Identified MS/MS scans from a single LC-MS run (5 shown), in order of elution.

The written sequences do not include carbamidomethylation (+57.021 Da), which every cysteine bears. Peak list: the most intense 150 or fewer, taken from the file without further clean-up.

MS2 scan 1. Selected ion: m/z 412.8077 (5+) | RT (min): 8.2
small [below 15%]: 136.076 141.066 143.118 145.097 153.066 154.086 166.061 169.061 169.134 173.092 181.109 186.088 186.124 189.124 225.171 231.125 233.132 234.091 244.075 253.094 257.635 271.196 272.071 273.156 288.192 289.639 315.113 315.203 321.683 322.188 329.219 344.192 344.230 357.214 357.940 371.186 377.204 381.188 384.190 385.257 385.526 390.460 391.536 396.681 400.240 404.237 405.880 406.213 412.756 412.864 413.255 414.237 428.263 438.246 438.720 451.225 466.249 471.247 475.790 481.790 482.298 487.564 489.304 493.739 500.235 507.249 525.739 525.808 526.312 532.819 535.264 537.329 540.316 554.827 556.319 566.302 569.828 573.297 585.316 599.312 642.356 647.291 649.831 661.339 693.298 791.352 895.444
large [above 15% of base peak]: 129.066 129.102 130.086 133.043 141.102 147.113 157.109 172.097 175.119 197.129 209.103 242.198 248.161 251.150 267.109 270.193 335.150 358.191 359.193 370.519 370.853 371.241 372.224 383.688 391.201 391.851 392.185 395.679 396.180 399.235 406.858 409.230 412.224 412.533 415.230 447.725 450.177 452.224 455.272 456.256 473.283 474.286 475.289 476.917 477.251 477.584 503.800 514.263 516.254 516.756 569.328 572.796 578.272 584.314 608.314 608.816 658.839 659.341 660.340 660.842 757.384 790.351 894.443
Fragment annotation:
129.102,y1-H2O
130.086,y1-NH3
133.043,C(cam) immonium
147.113,y1
242.198,a2
248.161,y2
257.635,y4²⁺
270.193,b2
271.196,b2 M+1
321.683,y5²⁺
322.188,int ALH
359.193,y3-H2O
371.241,a3
377.204,y3
381.188,int HDK
399.235,b3
400.240,b3 M+1
405.880,y10³⁺
406.213,y10³⁺ M+1
428.263,a4
438.246,b4-H2O
438.720,y7-H2O²⁺
447.725,y7²⁺
456.256,b4
507.249,y8-H2O²⁺
514.263,y4
516.254,y8²⁺
516.756,y8²⁺ M+1
556.319,a5
566.302,b5-H2O
572.796,y9²⁺
573.297,y9²⁺ M+1
584.314,b5
585.316,b5 M+1
599.312,y10-H2O²⁺
608.314,y10²⁺
608.816,y10²⁺ M+1
642.356,y5
649.831,y11-H2O²⁺
658.839,y11²⁺
659.341,y11²⁺ M+1
757.384,y6
894.443,y7
895.444,y7 M+1
ID: RLEGQCTALHHDKHETK [0.99]
PTMs: only the fixed ones | Protein: EF-hand calcium-binding domain-containing protein 4B (CRACR2A, Q9BSW2)

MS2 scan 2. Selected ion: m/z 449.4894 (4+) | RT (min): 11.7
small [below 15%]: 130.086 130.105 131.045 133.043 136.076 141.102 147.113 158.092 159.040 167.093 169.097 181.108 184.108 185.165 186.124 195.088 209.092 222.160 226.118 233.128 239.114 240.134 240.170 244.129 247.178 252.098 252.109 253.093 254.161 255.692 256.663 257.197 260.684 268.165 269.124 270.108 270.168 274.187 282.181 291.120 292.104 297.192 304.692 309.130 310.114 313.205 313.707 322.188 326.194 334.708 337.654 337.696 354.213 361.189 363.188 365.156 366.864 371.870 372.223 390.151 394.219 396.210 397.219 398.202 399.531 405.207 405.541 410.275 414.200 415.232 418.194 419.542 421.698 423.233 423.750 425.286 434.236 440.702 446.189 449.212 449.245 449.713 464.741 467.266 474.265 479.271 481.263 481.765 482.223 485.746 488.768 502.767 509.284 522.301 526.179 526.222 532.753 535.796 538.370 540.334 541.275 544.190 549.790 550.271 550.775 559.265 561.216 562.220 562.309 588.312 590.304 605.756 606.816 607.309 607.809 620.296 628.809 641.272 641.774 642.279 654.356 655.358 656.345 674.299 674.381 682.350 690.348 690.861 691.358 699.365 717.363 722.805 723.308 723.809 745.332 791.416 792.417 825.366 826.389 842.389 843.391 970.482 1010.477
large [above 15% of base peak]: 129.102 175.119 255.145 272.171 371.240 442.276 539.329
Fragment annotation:
131.045,a1
141.102,int PA-CO
158.092,y1-NH3
159.040,b1
169.097,int PA
175.119,y1
186.124,y3²⁺
252.109,int NH
253.093,int HD
254.161,y2-H2O
255.145,y2-NH3
257.197,int KK
268.165,int PAV
269.124,b2-H2O
270.108,b2-NH3
270.168,y5²⁺
272.171,y2
282.181,int PAL
297.192,int KPA
309.130,int GNH
354.213,y3-NH3
371.240,y3
390.151,int HHD
396.210,y7²⁺
397.219,b3-H2O
398.202,b3-NH3
410.275,int KPAL
415.232,b3
419.542,b11³⁺
425.286,int KKPA
434.236,b8²⁺
442.276,y4
446.189,int GNHH
464.741,y8²⁺
502.767,b9²⁺
522.301,y5-NH3
539.329,y5
540.334,y5 M+1
550.271,y10²⁺
550.775,y10²⁺ M+1
590.304,int PALGNH
606.816,y11²⁺
620.296,b11-NH3²⁺
628.809,b11²⁺
654.356,y6
655.358,y6 M+1
682.350,y13-NH3²⁺
690.861,y13²⁺
691.358,y13²⁺ M+1
791.416,y7
792.417,y7 M+1
ID: [Carbamyl]-DKKPALGNHHDPAVPR [0.99]
PTMs: carbamylation on the N-terminus | Protein: Amyloid beta A4 precursor protein-binding family B member 1-interacting protein (APBB1IP, Q7Z5R6)

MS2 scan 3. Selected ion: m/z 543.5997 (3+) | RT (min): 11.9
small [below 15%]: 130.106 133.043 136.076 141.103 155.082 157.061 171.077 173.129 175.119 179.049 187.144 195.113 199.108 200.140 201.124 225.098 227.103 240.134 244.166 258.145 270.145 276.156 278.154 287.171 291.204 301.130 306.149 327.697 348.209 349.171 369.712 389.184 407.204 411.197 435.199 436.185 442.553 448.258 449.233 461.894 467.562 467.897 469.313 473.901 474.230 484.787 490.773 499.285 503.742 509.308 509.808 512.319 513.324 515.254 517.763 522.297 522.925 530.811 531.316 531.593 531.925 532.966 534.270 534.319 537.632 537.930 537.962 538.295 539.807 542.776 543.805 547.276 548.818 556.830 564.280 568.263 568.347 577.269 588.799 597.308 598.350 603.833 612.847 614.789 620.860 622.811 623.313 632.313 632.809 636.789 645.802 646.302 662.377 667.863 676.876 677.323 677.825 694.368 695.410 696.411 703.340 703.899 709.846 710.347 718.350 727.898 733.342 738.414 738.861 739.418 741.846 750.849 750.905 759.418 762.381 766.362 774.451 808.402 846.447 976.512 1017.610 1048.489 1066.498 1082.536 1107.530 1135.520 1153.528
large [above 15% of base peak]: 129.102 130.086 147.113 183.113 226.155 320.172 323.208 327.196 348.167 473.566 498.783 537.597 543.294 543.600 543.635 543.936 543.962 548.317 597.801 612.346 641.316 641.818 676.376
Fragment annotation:
129.102,y1-H2O
130.086,y1-NH3
130.106,y1-H2O M+1
133.043,C(cam) immonium
147.113,y1
183.113,a2
258.145,y2-H2O
276.156,y2
320.172,a3
348.167,b3
349.171,b3 M+1
407.204,a4
411.197,b7²⁺
435.199,b4
436.185,y3
473.566,y11³⁺
473.901,y11³⁺ M+1
474.230,int STER
537.597,parent-H2O³⁺
537.930,parent-H2O³⁺ M+1
543.600,parent³⁺
543.936,parent³⁺ M+1
547.276,y8²⁺
564.280,y4
588.799,b10-NH3²⁺
597.308,b10²⁺
597.801,y9²⁺
632.313,y10-H2O²⁺
632.809,y10-H2O²⁺ M+1
641.316,y10²⁺
641.818,y10²⁺ M+1
677.323,b11²⁺
677.825,b11²⁺ M+1
709.846,y11²⁺
710.347,y11²⁺ M+1
741.846,b12²⁺
808.402,y6
1048.489,b9-NH3
ID: [Gln->pyro-Glu]-QVHSTERPFKCEK [0.99]
PTMs: cyclisation to pyroglutamate on the N-terminus | Protein: Myc-associated zinc finger protein (MAZ, P56270)

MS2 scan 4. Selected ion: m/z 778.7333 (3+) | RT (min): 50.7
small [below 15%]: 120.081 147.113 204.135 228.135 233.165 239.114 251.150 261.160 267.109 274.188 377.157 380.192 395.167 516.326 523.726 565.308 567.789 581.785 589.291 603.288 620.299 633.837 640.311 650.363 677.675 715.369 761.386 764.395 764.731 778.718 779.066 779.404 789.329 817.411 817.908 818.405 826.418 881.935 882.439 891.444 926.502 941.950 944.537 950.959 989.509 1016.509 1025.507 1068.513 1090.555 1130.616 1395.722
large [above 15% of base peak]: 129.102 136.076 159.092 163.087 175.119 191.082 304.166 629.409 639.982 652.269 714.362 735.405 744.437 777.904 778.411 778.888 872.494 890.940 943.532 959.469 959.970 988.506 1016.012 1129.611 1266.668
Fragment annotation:
120.081,F immonium
159.092,W immonium
163.087,a1
175.119,y1
191.082,b1
228.135,int LN
239.114,int HE-CO
251.150,int IH
267.109,int HE
274.188,y2
304.166,b2
377.157,int HEQ-H2O
380.192,int IHE
395.167,int HEQ
516.326,y4
565.308,y9²⁺
603.288,b9²⁺
629.409,y5
633.837,y10²⁺
639.982,y15³⁺
640.311,y15³⁺ M+1
677.675,y16³⁺
715.369,y17³⁺
744.437,y6
817.411,y13-H2O²⁺
817.908,y13-NH3²⁺
818.405,y13-NH3²⁺ M+1
826.418,y13²⁺
872.494,y7
881.935,y14-H2O²⁺
882.439,y14-H2O²⁺ M+1
890.940,y14²⁺
891.444,y14²⁺ M+1
926.502,y8-NH3
943.532,y8
944.537,y8 M+1
950.959,y15-NH3²⁺
959.469,y15²⁺
959.970,y15²⁺ M+1
1016.012,y16²⁺
1016.509,y16²⁺ M+1
1068.513,b8
1129.611,y9
1130.616,y9 M+1
1266.668,y10
1395.722,y11
ID: [Carbamyl]-FLIHEQQEHWAQDLNKVR [0.99]
PTMs: carbamylation on the N-terminus | Protein: 1-phosphatidylinositol 4,5-bisphosphate phosphodiesterase gamma-2 (PLCG2, P16885)

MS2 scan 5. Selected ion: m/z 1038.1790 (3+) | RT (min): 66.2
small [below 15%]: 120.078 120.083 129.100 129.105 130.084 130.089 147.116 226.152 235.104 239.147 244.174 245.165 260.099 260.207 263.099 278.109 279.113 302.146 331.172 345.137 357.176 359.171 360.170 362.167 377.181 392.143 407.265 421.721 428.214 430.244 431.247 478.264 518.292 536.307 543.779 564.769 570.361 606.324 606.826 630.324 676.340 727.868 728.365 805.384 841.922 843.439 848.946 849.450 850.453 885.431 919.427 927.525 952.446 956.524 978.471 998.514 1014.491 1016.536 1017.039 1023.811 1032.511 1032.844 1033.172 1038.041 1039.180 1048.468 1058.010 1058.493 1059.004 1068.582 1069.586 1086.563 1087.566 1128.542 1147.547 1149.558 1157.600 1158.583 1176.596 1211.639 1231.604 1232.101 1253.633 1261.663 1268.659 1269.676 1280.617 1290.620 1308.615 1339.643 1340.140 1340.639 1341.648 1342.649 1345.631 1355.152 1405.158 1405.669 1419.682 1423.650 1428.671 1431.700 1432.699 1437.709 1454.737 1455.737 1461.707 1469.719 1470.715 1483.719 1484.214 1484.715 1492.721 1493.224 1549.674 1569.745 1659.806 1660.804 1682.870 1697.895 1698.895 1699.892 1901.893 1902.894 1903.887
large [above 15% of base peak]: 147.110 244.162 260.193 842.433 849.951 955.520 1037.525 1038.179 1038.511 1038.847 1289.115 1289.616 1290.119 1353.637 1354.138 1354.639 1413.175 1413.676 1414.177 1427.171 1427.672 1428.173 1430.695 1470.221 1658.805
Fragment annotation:
120.078,b2-NH3²⁺
120.083,F immonium
130.084,y1-NH3
147.110,y1
239.147,b2-NH3
260.193,y2
357.176,int ENL
392.143,int FDE
407.265,y3
421.721,b7²⁺
478.264,b8²⁺
518.292,y4-H2O
536.307,y4
543.779,b9²⁺
606.324,y10²⁺
606.826,y10²⁺ M+1
727.868,y12²⁺
728.365,y12²⁺ M+1
841.922,y14²⁺
842.433,b7
843.439,b7 M+1
885.431,y7
919.427,y16-NH3²⁺
927.525,a8
955.520,b8
956.524,b8 M+1
978.471,y17²⁺
998.514,y8
1032.511,parent-NH3³⁺
1032.844,parent-NH3³⁺ M+1
1033.172,parent-NH3³⁺ M+2
1038.179,parent³⁺
1038.511,parent³⁺ M+1
1038.847,parent³⁺ M+2
1039.180,parent³⁺ M+3
1058.010,b19²⁺
1086.563,b9
1087.566,b9 M+1
1149.558,b21-NH3²⁺
1157.600,b10
1211.639,y10
1231.604,b22²⁺
1232.101,b22²⁺ M+1
1289.115,b23²⁺
1289.616,b23²⁺ M+1
1290.119,b23²⁺ M+2
1290.620,b23²⁺ M+3
1353.637,b24²⁺
1354.138,b24²⁺ M+1
1354.639,b24²⁺ M+2
1427.171,b25²⁺
1427.672,b25²⁺ M+1
1428.173,b25²⁺ M+2
1428.671,b25²⁺ M+3
1430.695,b13
1431.700,b13 M+1
1432.699,b13 M+2
1437.709,y12-NH3
1454.737,y12
1455.737,y12 M+1
1483.719,b26²⁺
1484.214,b26²⁺ M+1
1484.715,b26²⁺ M+2
1569.745,y13
1658.805,b15
1659.806,b15 M+1
1660.804,b15 M+2
1901.893,b17
1902.894,b17 M+1
1903.887,b17 M+2
ID: VREITENLMATGDLDQDGRISFDEFIK [0.99]
PTMs: none | Protein: Plastin-2 (LCP1, P13796)

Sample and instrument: The sample material stems from Homo sapiens. Recorded for this sample: clinical group: histologically normal; time: adult; material: natural killer cells; extract: basic reversed-phase peptide fractionation; method: basic reversed-phase fractionation, LTQ Orbitrap Elite; fraction: 16. enzyme=trypsin. Peptides were fragmented with HCD.